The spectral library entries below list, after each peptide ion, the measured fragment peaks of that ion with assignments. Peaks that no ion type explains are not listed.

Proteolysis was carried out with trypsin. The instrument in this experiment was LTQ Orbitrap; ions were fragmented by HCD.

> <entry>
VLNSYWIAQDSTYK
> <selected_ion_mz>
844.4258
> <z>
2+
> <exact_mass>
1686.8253
[1475.682,26] y12,
[1361.641,20] y11,
[1111.544,100] y9,
[925.464,72] y8,
[835.913,6] precursor-NH3²⁺,
[812.378,99] y7,
[763.378,8] b6,
[741.341,22] y6,
[724.320,10] y6-NH3,
[613.284,31] y5,
[551.226,14] NSYW internal,
[498.257,20] y4,
[437.181,8] SYW internal,
[414.233,9] b4,
[396.226,12] b4-H2O,
[365.144,18] NSY internal,
[347.138,8] NSY-H2O internal,
[327.203,20] b3,
[310.176,10] y2,
[228.134,14] LN internal,
[213.160,52] b2,
[202.082,13] NS internal,
[185.165,65] a2,
[174.088,8] NS-CO internal,
[159.092,14] imm. W,
[147.112,9] y1,
[136.076,33] imm. Y,
[129.103,11] y1-H2O
//
Estimated confidence: confident

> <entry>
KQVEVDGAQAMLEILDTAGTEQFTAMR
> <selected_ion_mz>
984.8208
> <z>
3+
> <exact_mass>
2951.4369
[1553.768,7] y14,
[1512.793,10] b14,
[1440.686,21] y13,
[1423.668,7] y13-NH3,
[1422.685,9] y13-H2O,
[1399.685,27] b13,
[1327.596,49] y12,
[1310.569,10] y12-NH3,
[1309.592,10] y12-H2O,
[1270.654,14] b12,
[1212.568,29] y11,
[1157.561,26] b11,
[1111.520,33] y10,
[1040.483,100] y9,
[1026.521,27] b10,
[955.487,9] b9,
[882.413,19] y7,
[827.420,9] b8,
[756.887,11] b14²⁺,
[753.372,17] y6,
[700.347,21] b13²⁺,
[699.365,12] b6,
[635.826,15] b12²⁺,
[625.313,14] y5,
[584.337,11] b5,
[579.284,14] b11²⁺,
[513.763,28] b10²⁺,
[478.244,27] y4,
[377.198,10] y3,
[356.227,7] b3,
[243.135,15] b4²⁺,
[175.118,16] y1,
[120.081,10] b2-H2O²⁺
//
Estimated confidence: confident

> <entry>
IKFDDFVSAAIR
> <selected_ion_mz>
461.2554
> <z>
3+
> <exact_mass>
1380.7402
[766.378,18] b6,
[748.370,2] b6-H2O,
[619.309,8] b5,
[616.378,9] y6,
[525.198,5] FDDF internal,
[517.309,100] y5,
[506.223,2] KFDD internal,
[504.283,4] b4,
[499.300,3] y5-H2O,
[430.277,21] y4,
[378.130,9] FDD internal,
[359.240,23] y3,
[342.213,4] y3-NH3,
[288.202,6] y2,
[271.177,5] y2-NH3,
[263.102,3] FD internal,
[259.157,3] y5²⁺,
[235.108,3] FD-CO internal,
[230.114,7] SAA internal,
[175.119,17] y1,
[159.076,8] SA internal,
[158.092,3] y1-NH3,
[131.081,10] SA-CO internal,
[120.081,35] imm. F
//
Estimated confidence: confident